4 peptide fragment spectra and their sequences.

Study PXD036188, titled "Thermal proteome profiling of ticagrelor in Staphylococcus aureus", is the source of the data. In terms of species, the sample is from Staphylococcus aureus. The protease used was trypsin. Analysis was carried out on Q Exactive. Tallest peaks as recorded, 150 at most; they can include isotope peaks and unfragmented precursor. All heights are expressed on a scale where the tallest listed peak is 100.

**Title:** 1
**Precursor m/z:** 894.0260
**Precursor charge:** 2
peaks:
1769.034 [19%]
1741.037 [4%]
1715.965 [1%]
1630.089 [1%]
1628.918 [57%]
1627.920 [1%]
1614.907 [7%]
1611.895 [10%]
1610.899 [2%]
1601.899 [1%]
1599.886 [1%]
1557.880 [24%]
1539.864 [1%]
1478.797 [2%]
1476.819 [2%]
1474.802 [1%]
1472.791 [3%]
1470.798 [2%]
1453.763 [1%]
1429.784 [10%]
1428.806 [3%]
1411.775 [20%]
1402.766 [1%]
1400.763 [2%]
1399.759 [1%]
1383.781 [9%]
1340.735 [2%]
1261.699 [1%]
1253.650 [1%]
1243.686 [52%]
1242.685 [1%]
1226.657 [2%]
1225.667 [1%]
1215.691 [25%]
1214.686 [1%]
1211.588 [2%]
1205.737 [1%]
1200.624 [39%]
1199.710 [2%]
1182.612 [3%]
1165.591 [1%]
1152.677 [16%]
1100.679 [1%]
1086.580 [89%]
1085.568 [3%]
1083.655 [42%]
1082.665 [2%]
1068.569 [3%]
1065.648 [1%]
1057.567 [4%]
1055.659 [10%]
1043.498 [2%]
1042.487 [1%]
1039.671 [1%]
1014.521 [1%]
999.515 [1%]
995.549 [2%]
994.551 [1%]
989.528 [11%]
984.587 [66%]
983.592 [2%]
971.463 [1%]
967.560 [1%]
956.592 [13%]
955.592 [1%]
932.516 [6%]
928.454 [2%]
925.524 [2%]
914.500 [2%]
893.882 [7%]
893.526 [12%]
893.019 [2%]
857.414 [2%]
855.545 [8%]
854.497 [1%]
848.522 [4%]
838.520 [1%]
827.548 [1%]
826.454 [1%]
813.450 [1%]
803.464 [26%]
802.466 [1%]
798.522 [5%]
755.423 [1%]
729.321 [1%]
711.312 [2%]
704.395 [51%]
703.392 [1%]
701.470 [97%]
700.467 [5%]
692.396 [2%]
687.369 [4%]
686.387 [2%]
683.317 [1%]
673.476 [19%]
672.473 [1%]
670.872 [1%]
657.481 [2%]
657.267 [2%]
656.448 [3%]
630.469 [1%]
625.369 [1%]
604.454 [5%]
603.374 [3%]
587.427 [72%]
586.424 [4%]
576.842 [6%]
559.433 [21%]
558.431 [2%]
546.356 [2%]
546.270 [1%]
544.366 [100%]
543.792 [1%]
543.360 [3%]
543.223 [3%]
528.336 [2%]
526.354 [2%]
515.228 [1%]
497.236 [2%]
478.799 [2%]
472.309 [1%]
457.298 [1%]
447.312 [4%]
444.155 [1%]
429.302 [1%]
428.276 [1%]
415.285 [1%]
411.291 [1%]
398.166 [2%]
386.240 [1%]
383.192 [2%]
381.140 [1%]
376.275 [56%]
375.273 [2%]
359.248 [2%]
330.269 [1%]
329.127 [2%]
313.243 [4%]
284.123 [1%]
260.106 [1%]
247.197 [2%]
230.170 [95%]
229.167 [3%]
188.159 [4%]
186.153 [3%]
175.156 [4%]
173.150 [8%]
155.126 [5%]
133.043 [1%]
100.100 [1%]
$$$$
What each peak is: 376.275 (y1), 447.312 (y2), 544.366 (y3), 704.395 (y4), 803.464 (y5), 989.528 (y7), 1086.580 (y8), 543.792 (y8²⁺), 1200.624 (y9), 587.427 (b1), 701.470 (b2), 798.522 (b3), 855.545 (b4), 984.587 (b5), 1083.655 (b6), 1243.686 (b7), 1340.735 (b8), 670.872 (b8²⁺), 1411.775 (b9), 359.248 (y1-NH3), 429.302 (y2-H2O), 526.354 (y3-H2O), 686.387 (y4-H2O), 687.369 (y4-NH3), 914.500 (y6-H2O), 1068.569 (y8-H2O), 1182.612 (y9-H2O), 838.520 (b4-NH3), 967.560 (b5-NH3), 1065.648 (b6-H2O), 1225.667 (b7-H2O), 1226.657 (b7-NH3), 559.433 (a1), 673.476 (a2), 827.548 (a4), 956.592 (a5), 1055.659 (a6), 1215.691 (a7), 1383.781 (a9), 260.106 (VC[Carbamidomethyl] internal), 284.123 (PGE internal), 329.127 (C[Carbamidomethyl]PA internal), 383.192 (PGEV internal), 398.166 (NPGE internal), 543.223 (PGEVC[Carbamidomethyl] internal), 133.043 (Imm-C(cam)), 230.170 (tag ion)
Likeliest peptide: [TMT6plex]-K[TMT6plex]NPGEVC[Carbamidomethyl]PAK[TMT6plex] (secure)
Mods: a TMT 6/10/11-plex tag on the N-terminus, a TMT 6/10/11-plex tag on K1, carbamidomethylation on C7 and a TMT 6/10/11-plex tag on K10
Explained intensity: 74%
Source protein: Alkyl hydroperoxide reductase C (ahpC, P0A0B5)
Observed mass: 1786.037 Da
Residues whose order the peaks leave open: none

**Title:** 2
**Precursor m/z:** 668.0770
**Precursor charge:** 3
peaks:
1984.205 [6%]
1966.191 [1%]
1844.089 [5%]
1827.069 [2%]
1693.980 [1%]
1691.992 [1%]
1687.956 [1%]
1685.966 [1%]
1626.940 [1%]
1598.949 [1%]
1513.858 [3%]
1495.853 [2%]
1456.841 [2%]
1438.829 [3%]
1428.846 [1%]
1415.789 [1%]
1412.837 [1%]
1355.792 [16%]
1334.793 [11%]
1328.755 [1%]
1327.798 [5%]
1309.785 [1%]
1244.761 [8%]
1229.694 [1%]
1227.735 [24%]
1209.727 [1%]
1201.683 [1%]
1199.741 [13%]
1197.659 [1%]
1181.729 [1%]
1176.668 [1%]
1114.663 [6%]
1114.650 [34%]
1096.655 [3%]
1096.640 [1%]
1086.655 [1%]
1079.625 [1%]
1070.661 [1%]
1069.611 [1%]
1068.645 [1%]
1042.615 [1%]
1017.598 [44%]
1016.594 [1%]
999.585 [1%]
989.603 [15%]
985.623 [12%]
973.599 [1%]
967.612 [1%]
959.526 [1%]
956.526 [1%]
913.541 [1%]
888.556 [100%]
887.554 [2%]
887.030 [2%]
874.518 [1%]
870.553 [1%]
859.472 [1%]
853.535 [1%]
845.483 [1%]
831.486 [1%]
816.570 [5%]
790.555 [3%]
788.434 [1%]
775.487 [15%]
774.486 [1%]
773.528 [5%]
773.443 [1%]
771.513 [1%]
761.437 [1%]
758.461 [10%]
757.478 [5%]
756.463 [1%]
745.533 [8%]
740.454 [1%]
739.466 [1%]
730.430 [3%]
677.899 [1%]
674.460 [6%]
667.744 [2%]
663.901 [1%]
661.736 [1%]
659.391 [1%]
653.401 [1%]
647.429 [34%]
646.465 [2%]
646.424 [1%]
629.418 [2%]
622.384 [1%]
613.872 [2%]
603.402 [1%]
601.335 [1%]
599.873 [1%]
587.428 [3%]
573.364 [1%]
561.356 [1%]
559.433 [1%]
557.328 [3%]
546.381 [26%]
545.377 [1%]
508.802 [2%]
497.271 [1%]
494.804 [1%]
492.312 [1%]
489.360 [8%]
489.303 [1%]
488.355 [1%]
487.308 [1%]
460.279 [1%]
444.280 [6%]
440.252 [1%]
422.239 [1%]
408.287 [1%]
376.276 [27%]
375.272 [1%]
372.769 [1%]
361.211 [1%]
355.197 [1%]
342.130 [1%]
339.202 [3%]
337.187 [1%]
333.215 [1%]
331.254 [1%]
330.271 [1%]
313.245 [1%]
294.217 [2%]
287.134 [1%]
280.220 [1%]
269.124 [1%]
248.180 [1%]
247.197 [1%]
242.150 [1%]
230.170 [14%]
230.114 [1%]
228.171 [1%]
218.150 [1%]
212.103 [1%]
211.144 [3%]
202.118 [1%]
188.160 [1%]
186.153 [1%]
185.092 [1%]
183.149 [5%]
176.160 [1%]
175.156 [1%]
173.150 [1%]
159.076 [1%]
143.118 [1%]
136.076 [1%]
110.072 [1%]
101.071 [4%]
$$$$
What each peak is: 376.276 (y1), 489.360 (y2), 546.381 (y3), 647.429 (y4), 775.487 (y5), 985.623 (y7), 1114.663 (y8), 1229.694 (y9), 1328.755 (y10), 1415.789 (y11), 587.428 (b1), 294.217 (b1²⁺), 674.460 (b2), 773.528 (b3), 888.556 (b4), 1017.598 (b5), 1114.650 (b6), 1227.735 (b7), 1355.792 (b8), 1456.841 (b9), 1513.858 (b10), 1626.940 (b11), 629.418 (y4-H2O), 757.478 (y5-H2O), 758.461 (y5-NH3), 967.612 (y7-H2O), 1096.655 (y8-H2O), 870.553 (b4-H2O), 999.585 (b5-H2O), 1096.640 (b6-H2O), 1209.727 (b7-H2O), 1438.829 (b9-H2O), 1495.853 (b10-H2O), 559.433 (a1), 646.465 (a2), 745.533 (a3), 989.603 (a5), 1086.655 (a6), 1199.741 (a7), 1327.798 (a8), 1428.846 (a9), 1598.949 (a11), 159.076 (TG internal), 183.149 (PL-CO internal), 202.118 (QT-CO internal), 211.144 (PL internal), 212.103 (QT-H2O internal), 230.114 (QT internal), 242.150 (LQ internal), 269.124 (QTG-H2O internal), 287.134 (QTG internal), 339.202 (PLQ internal), 342.130 (DEP internal), 440.252 (PLQT internal), 497.271 (PLQTG internal), 101.071 (Imm-Q), 230.170 (tag ion)
Likeliest peptide: [TMT6plex]-K[TMT6plex]SVDEPLQTGIK[TMT6plex] (secure)
Mods: a TMT 6/10/11-plex tag on the N-terminus, a TMT 6/10/11-plex tag on K1 and a TMT 6/10/11-plex tag on K12
Explained intensity: 81%
Source protein: ATP synthase subunit alpha (atpA, P63675)
Observed mass: 2001.209 Da
Residues whose order the peaks leave open: none

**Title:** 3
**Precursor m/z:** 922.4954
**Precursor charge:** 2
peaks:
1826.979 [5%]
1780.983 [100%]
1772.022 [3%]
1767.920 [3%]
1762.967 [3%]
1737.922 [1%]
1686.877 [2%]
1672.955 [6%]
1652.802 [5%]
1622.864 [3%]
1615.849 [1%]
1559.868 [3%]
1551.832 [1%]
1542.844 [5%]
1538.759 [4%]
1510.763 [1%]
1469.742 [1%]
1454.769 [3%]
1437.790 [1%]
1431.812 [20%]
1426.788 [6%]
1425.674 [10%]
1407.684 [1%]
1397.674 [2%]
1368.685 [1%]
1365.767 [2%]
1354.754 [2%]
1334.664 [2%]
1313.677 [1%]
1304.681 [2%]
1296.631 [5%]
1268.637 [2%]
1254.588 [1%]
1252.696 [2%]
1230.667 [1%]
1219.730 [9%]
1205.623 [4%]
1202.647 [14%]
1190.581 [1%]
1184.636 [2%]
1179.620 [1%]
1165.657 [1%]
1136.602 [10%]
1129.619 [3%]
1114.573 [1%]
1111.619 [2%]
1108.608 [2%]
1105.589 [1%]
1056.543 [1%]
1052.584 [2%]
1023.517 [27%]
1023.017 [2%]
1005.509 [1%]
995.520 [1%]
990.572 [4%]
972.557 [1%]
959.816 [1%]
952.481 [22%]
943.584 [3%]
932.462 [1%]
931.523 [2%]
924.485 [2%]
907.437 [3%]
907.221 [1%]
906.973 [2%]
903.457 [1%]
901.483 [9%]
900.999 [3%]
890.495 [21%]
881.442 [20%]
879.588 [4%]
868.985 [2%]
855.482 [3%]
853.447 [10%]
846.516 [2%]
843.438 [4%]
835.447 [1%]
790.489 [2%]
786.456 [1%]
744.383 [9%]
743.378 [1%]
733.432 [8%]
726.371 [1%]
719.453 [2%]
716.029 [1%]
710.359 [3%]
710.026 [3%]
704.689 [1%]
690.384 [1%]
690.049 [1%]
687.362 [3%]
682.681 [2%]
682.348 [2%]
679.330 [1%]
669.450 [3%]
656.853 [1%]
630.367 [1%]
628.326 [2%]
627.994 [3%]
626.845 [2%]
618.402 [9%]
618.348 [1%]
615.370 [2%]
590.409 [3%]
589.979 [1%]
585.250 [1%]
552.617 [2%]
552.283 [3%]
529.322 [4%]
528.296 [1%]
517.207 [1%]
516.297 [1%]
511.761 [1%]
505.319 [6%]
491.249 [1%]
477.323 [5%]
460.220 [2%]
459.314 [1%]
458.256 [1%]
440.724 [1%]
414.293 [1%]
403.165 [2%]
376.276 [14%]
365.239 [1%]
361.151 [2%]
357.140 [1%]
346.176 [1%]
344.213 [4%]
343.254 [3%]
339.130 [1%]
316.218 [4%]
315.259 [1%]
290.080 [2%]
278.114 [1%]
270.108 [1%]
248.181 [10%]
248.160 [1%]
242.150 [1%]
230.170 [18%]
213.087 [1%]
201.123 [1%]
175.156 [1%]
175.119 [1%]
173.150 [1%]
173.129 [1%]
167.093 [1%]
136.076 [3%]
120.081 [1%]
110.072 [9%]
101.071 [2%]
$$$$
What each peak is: 376.276 (y1), 477.323 (y2), 590.409 (y3), 719.453 (y4), 790.489 (y5), 1052.584 (y7), 1165.657 (y8), 1252.696 (y9), 344.213 (b1), 491.249 (b2), 679.330 (b4), 907.437 (b6), 1254.588 (b9), 459.314 (y2-H2O), 528.296 (b3-CH4SO), 843.438 (b6-CH4SO), 316.218 (a1), 890.495 (p-CH4SO²⁺), 120.081 (Imm-F), 230.170 (tag ion)
Likeliest peptide: [TMT6plex]-NM[Oxidation]TSLDFAEITK[TMT6plex] (probable)
Mods: a TMT 6/10/11-plex tag on the N-terminus, oxidation on M2 and a TMT 6/10/11-plex tag on K12
Explained intensity: 15%
Source protein: Large ribosomal subunit protein uL2 (rplB, P60431)
Observed mass: 1842.976 Da
Residues whose order the peaks leave open: none

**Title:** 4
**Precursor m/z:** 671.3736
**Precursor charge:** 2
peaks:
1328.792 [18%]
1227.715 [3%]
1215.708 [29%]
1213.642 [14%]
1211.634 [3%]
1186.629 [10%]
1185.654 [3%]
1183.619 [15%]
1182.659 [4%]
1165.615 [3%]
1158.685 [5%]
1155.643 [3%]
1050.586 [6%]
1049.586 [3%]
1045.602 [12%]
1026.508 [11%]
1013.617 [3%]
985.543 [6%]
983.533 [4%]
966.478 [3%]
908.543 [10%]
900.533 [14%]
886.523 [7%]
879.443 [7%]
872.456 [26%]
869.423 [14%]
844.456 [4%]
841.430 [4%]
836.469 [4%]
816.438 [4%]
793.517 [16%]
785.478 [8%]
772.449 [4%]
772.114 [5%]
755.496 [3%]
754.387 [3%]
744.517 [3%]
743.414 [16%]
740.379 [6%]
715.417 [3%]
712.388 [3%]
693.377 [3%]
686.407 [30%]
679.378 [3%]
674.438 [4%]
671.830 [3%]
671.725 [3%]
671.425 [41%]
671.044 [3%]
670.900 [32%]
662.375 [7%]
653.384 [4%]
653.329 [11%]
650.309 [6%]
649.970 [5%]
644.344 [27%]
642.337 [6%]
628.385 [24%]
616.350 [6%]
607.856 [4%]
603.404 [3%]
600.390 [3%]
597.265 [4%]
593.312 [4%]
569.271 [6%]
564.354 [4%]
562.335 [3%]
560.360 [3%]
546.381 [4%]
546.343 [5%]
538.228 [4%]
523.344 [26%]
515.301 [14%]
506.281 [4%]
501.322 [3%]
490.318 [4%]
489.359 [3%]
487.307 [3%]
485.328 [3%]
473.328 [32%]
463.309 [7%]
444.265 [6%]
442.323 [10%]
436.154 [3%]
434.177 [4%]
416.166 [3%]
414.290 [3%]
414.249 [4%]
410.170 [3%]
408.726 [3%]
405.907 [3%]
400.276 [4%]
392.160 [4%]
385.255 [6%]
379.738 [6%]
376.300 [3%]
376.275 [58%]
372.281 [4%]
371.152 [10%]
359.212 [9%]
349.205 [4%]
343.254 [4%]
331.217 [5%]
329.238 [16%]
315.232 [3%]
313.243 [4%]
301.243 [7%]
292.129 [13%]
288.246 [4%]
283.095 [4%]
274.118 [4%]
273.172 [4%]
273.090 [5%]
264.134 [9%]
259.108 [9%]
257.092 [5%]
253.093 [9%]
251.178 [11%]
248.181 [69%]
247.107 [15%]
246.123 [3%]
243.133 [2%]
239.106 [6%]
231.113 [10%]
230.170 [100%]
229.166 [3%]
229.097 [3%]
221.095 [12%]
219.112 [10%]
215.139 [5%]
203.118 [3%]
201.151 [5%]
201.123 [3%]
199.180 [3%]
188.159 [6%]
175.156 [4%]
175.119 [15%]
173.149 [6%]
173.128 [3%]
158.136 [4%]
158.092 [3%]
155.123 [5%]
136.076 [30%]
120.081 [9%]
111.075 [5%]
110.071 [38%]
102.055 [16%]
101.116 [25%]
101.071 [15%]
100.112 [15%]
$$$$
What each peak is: 376.275 (y1), 473.328 (y2), 836.469 (y5), 983.533 (y6), 359.212 (b1), 506.281 (b2), 593.312 (b3), 740.379 (b4), 869.423 (b5), 966.478 (b6), 331.217 (a1), 712.388 (a4), 841.430 (a5), 662.375 (p-H2O²⁺), 102.055 (Imm-E), 120.081 (Imm-F), 230.170 (tag ion)
Likeliest peptide: [TMT6plex]-EFSFEPK[TMT6plex] (probable)
Mods: a TMT 6/10/11-plex tag on the N-terminus and a TMT 6/10/11-plex tag on K7
Explained intensity: 20%
Source protein: Serine--tRNA ligase (serS, P61083)
Observed mass: 1340.733 Da
Residues whose order the peaks leave open: none